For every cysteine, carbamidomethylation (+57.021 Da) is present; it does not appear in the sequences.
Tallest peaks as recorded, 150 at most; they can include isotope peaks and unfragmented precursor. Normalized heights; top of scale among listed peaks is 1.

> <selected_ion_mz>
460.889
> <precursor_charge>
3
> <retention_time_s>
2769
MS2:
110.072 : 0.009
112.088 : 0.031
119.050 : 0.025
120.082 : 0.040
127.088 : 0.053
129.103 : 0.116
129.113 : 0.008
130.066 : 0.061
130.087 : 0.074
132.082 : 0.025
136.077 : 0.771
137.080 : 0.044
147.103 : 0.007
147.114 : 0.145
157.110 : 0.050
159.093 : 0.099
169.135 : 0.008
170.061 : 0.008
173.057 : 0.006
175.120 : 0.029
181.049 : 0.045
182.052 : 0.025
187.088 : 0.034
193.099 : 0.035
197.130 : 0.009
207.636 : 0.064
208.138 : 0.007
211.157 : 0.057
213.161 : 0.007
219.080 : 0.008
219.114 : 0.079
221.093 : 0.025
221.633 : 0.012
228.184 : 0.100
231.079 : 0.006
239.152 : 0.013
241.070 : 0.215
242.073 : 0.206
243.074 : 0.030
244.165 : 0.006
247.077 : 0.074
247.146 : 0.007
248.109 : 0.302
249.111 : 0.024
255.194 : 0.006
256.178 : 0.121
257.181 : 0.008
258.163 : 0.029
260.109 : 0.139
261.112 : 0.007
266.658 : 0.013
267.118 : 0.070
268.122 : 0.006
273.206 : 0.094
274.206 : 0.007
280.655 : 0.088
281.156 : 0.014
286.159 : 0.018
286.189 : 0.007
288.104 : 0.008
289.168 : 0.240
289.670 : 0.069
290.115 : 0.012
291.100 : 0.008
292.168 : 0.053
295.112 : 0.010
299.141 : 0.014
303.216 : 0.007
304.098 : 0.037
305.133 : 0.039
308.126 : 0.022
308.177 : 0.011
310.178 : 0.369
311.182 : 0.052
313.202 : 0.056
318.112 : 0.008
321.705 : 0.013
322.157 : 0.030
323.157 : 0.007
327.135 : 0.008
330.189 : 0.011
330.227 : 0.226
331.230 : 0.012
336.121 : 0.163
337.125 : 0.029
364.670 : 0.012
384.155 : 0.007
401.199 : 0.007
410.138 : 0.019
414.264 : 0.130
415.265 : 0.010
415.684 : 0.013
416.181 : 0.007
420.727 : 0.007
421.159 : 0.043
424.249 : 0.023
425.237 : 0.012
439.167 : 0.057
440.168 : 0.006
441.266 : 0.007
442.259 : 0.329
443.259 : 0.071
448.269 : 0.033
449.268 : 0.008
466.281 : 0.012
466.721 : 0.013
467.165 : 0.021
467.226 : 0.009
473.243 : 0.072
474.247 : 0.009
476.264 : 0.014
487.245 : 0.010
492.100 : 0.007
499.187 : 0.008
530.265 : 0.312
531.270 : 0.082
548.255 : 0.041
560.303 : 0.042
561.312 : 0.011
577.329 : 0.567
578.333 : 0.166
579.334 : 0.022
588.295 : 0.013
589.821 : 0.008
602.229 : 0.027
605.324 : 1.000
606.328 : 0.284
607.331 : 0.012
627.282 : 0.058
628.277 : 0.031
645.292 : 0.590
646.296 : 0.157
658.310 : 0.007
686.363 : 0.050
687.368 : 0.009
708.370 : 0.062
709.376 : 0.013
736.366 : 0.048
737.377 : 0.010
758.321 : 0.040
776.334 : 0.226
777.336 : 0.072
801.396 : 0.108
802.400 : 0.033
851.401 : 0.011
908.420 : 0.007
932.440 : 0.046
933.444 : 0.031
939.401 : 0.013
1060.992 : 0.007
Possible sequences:
- RVWYMDGYYK (high, 99%)
PTMs: none
Molecular formula: C66H89N15O16S
Calculated monoisotopic mass: 1379.6332 Da
Intensity explained: 68%
Bonds covered: 8 of 9
Protein: Noelin-2 (OLFM2, O95897)
Species: Homo sapiens
Precursor neutral mass: 1379.645 Da
Residues whose order the peaks leave open: R1-V2
Marked peaks:
y1	147.114
y2	310.178
y3	473.243
y4	530.265
y5	645.292
y6	776.334
y7	939.401
b2	256.178
b3	442.259
b3²⁺	221.633
b4	605.324
b5	736.366
b6	851.401
b7	908.420
y1-H2O	129.103
y1-NH3	130.087
y2-H2O	292.168
y5-H2O	627.282
y6-H2O	758.321
b2-NH3	239.152
b2-NH3²⁺	120.082
b3-H2O	424.249
b3-NH3	425.237
b4-NH3	588.295
a1	129.113
a2	228.184
a3	414.264
a4	577.329
a5	708.370
internal DG	173.057
internal GY-CO	193.099
internal MD-CO	219.080
internal GY	221.093
internal MD	247.077
internal VW-CO	258.163
internal YM-CO	267.118
internal VW	286.159
internal YM	295.112
internal YY-CO	299.141
internal MDG	304.098
internal YY	327.135
internal DGY	336.121
internal GYY	384.155
internal YMD	410.138
internal YMDG	467.165
internal DGYY	499.187
immonium R-NH3	112.088
immonium Y	136.077
immonium W	159.093
immonium Y M+1	137.080
b2 M+1	257.181
internal YM-CO M+1	268.122
y2 M+1	311.182
internal DGY M+1	337.125
a3 M+1	415.265
b3 M+1	443.259
y3 M+1	474.247
y4 M+1	531.270
a4 M+1	578.333
a4 M+2	579.334
b4 M+1	606.328
b4 M+2	607.331
y5 M+1	646.296
a5 M+1	709.376
y6 M+1	777.336

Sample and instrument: The biological material was derived from Homo sapiens. Fragmentation = HCD.